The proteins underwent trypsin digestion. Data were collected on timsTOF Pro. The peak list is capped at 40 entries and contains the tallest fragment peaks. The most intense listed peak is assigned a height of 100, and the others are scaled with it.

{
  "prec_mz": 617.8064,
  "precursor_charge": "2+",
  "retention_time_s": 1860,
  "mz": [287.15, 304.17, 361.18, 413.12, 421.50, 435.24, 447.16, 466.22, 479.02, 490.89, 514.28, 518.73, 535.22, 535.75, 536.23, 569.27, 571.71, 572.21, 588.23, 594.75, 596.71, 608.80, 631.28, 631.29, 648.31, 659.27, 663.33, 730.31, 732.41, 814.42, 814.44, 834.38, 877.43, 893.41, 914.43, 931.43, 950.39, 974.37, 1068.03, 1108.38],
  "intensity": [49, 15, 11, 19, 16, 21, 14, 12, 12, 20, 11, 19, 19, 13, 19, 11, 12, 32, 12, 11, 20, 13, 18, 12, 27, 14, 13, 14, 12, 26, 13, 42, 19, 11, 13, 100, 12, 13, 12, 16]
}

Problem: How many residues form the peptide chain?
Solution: It has 9 residues.

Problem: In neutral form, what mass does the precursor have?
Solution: Mass (neutral) 1233.598 Da, computed as (m/z − 1.00728) × 2.

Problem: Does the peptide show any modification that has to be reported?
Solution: No reportable modification.

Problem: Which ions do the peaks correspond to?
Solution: b2-NH3+ (287.15), b2+ (304.17), y7++ (466.22), y4+ (535.22), y8-NH3++ (535.75), parent-H2O++ (608.80), y5-NH3+ (631.29), y5+ (648.31), b6+ (814.44), y6+ (834.38), y7-NH3+ (914.43), y7+ (931.43)

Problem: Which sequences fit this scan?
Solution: FRPWLNMDR
Est. probability: 0.99

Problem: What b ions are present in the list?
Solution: b2 and b6.

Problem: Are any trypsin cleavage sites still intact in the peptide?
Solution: No site was missed.